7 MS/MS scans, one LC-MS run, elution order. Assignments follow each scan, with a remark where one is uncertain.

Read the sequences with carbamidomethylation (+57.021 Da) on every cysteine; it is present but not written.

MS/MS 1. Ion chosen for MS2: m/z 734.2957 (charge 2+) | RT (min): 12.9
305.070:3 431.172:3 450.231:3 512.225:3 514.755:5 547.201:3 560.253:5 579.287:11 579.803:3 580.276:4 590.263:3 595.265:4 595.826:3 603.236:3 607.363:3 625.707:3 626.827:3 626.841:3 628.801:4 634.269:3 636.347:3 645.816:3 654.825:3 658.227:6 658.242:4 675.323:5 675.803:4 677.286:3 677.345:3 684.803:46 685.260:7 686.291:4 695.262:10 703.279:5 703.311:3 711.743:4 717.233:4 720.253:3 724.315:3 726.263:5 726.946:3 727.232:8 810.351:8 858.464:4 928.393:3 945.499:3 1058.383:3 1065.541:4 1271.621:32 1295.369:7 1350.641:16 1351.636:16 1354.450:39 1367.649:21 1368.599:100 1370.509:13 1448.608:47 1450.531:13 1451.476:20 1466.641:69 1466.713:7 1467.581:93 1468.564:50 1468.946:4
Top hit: HS(+79.97)PQQPSNGS(+79.97)LR (80%) / HS(+79.97)PQQPS(+79.97)NGSLR (10%)
The peaks do not settle the modification site.
Species: Homo sapiens
Precursor neutral mass: 1466.577 Da
Fragment annotation for the first candidate:
b2+ 305.070
y4+ 512.225
b5-H3PO4+ 560.253
b5+ 658.227
y7+ 810.351
y10-H3PO4+ 1065.541
prec+ 1467.581

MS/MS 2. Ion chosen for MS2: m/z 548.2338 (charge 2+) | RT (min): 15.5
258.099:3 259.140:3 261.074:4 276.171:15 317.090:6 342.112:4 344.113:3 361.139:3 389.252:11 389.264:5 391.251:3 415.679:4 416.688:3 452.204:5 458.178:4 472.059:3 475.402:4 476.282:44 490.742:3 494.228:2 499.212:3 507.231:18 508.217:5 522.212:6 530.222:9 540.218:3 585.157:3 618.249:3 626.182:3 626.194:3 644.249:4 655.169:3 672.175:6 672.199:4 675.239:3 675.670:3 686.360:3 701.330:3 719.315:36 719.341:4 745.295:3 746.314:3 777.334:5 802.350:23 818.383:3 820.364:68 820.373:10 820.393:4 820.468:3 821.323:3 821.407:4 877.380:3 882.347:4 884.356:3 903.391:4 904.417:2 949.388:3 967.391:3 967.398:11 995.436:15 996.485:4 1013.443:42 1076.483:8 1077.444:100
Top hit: QM(+15.99)TY(+79.97)SLTR (99%)
Theoretical neutral mass: 1094.4468 Da
Cleavages seen: 6 of 7
Species: Homo sapiens
Precursor neutral mass: 1094.453 Da
Fragment annotation:
y2-NH3+ 259.140
y2+ 276.171
y3+ 389.252
y4+ 476.282
y5+ 719.315
y6-H2O+ 802.350
y6+ 820.364
y7-H2O+ 949.388
y7+ 967.398

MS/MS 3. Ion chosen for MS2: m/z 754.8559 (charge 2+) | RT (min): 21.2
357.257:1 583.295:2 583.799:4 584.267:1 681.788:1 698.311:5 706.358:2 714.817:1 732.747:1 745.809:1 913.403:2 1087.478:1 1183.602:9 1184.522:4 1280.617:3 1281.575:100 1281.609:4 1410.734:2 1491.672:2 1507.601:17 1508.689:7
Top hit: INPPSSGGTSSS(+79.97)PIK (55%) / INPPSSGGTS(+79.97)SSPIK (15%) / INPPSSGGTSS(+79.97)SPIK (10%) / INPPSSGGT(+79.97)SSSPIK (10%)
The peaks do not settle the modification site.
Species: Homo sapiens
Precursor neutral mass: 1507.697 Da
Fragment annotation for the first candidate:
y6+ 698.311
y9+ 913.403
y11+ 1087.478
y13-H3PO4+ 1183.602
y12+ 1184.522
y13+ 1281.575

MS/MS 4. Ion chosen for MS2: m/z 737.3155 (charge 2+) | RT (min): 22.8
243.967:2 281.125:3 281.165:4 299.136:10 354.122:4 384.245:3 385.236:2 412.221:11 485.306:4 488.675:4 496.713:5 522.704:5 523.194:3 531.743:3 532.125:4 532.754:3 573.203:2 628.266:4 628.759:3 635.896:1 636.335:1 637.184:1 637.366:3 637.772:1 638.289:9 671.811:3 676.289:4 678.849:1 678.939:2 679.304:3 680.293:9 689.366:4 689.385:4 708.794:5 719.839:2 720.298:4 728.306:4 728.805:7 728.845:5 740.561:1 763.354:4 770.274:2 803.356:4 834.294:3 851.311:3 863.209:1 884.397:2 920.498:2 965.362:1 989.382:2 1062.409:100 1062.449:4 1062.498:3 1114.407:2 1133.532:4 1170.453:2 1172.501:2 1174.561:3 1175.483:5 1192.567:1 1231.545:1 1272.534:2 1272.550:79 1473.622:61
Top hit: NSPLPNCTY(+79.97)ATR (95%)
Theoretical neutral mass: 1472.6119 Da
Cleavages seen: 7 of 11
Species: Homo sapiens
Precursor neutral mass: 1472.616 Da
Fragment annotation:
b3-H2O+ 281.125
b3+ 299.136
b4+ 412.221
y8-H2O++ 522.704
y8-NH3++ 523.194
y4-NH3+ 573.203
y10-NH3++ 628.266
y11++ 680.293
prec-H2O++ 728.306
prec-NH3++ 728.805
y6-NH3+ 834.294
y6+ 851.311
b8+ 884.397
y7+ 965.362
y8+ 1062.409
y9+ 1175.483
y10+ 1272.550
prec+ 1473.622

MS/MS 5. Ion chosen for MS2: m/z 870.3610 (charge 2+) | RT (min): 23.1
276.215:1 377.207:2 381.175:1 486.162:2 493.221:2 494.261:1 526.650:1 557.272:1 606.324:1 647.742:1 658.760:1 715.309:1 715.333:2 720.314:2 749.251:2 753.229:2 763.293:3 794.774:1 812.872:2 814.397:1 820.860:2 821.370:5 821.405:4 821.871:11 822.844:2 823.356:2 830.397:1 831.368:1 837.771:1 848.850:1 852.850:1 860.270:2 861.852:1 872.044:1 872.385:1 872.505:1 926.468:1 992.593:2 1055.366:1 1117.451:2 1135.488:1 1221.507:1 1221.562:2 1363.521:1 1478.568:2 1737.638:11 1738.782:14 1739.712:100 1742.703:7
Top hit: TLHS(+79.97)DDEGTVLDDSR (85%) / anything else (15%)
Theoretical neutral mass: 1738.7047 Da
Cleavages seen: 5 of 14
Species: Homo sapiens
Precursor neutral mass: 1738.707 Da
Fragment annotation:
b6+ 749.251
y13++ 763.293
prec-H3PO4++ 821.370
b7-H2O+ 860.270
prec-NH3++ 861.852
y11+ 1221.507
b12+ 1363.521
b13+ 1478.568
prec+ 1739.712

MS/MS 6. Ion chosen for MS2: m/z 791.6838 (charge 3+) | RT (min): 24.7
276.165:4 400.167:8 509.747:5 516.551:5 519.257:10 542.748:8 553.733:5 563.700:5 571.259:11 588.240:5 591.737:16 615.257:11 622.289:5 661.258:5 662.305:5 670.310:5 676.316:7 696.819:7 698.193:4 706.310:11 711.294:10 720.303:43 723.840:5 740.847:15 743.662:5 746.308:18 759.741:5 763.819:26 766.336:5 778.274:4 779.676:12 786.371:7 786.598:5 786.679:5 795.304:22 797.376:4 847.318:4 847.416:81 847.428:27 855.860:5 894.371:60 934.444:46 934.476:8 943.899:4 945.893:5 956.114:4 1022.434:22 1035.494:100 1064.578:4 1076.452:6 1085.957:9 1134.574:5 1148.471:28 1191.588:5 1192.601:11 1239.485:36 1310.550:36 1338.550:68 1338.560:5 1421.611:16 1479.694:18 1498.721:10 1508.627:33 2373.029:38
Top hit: RQDS(+79.97)DLVQCGVTSPSSAEATGK (90%)
Theoretical neutral mass: 2372.0315 Da
Cleavages seen: 9 of 21
Species: Homo sapiens
Precursor neutral mass: 2372.030 Da
Fragment annotation:
b9-H3PO4++ 542.748
b10-H3PO4++ 571.259
b9++ 591.737
b11-NH3++ 661.258
y14++ 676.316
b12-H2O++ 711.294
b12++ 720.303
b13++ 763.819
b6-NH3+ 778.274
b6+ 795.304
y9+ 847.416
b15++ 855.860
b7+ 894.371
y10+ 934.444
b8+ 1022.434
y11+ 1035.494
b20-H2O++ 1076.452
y12+ 1134.574
y13+ 1191.588
b10+ 1239.485
a11+ 1310.550
b11+ 1338.550
b13-H2O+ 1508.627
prec+ 2373.029

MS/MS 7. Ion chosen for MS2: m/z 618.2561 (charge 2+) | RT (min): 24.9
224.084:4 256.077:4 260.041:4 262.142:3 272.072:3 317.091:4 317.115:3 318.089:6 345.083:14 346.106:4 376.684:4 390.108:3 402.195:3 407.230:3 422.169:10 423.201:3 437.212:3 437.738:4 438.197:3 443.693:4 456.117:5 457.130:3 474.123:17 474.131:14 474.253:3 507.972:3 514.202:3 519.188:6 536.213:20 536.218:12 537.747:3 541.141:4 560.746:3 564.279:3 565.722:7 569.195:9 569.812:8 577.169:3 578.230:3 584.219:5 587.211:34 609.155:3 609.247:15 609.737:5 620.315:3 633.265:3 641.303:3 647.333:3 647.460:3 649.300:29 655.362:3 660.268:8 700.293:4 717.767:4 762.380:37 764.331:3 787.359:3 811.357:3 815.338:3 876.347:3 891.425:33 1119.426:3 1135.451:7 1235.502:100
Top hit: TY(+79.97)ELLNCDK (99%)
Theoretical neutral mass: 1234.4941 Da
Cleavages seen: 6 of 8
Species: Homo sapiens
Precursor neutral mass: 1234.498 Da
Fragment annotation:
y2+ 262.142
a2+ 317.091
b2+ 345.083
int(NCD) 390.108
y3+ 422.169
y7-H2O++ 437.212
b3-H2O+ 456.117
b3+ 474.131
y4-NH3+ 519.188
y4+ 536.213
b4-H2O+ 569.195
b4+ 587.211
prec-H2O++ 609.247
prec-NH3++ 609.737
y5+ 649.300
b5+ 700.293
y6+ 762.380
y7+ 891.425
prec+ 1235.502

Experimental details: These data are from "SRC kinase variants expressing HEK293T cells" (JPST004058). The specimen is from Homo sapiens. HEK293T cells expressing GFP-fused SRC kinase domain variants were compared with GFP-only control cells. Phosphopeptides were enriched and analysed by phosphoproteomics to study the effects of the variants. Experimental condition: strain: HEK293T; material: cell lysate; extract: TiO2 phosphopeptide enrichment. The digesting enzyme was trypsin.